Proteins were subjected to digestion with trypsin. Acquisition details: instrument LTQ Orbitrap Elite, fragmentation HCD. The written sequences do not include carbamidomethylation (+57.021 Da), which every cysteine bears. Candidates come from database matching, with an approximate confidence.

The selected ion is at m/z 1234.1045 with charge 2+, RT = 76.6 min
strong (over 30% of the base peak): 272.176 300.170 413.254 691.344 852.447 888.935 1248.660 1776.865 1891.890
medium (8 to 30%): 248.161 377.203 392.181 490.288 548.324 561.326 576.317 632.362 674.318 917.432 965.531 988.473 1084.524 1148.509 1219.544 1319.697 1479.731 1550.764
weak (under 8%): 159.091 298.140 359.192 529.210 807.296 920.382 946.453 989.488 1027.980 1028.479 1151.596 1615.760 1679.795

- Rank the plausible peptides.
  #1 WILYDPEACAPWLGYAALETK, 0.99

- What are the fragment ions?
  248.161 -> y2+ +TK, 377.203 -> y3+ +E, 490.288 -> y4+ +L, 561.326 -> y5+ +A, 632.362 -> y6+ +A, 852.447 -> y8+ +GY, 965.531 -> y9+ +L, 1248.660 -> y11+ +PW, 1319.697 -> y12+ +A, 1479.731 -> y13+ +C, 1550.764 -> y14+ +A, 1679.795 -> y15+ +E, 1776.865 -> y16+ +P, 888.935 -> y16++, 1891.890 -> y17+ +D, 946.453 -> y17++, 1027.980 -> y18++ +Y, 1084.524 -> y19++ +L, 300.170 -> b2+ +WI, 413.254 -> b3+ +L, 576.317 -> b4+ +Y, 691.344 -> b5+ +D, 917.432 -> b7+ +PE, 988.473 -> b8+ +A, 1148.509 -> b9+ +C, 1219.544 -> b10+ +A, 1615.760 -> b13+ +PWL, 359.192 -> y3-H2O+, 272.176 -> a2+, 548.324 -> a4+, 298.140 -> int. PEA, 392.181 -> int. LYD, 529.210 -> int. PEACA, 159.091 -> W immonium, 1028.479 -> y18++ isotope

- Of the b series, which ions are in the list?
  b2, b3, b4, b5, b7, b8, b9, b10 and b13.

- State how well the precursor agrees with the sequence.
  Expected m/z 1234.1038; deviation +0.6 ppm.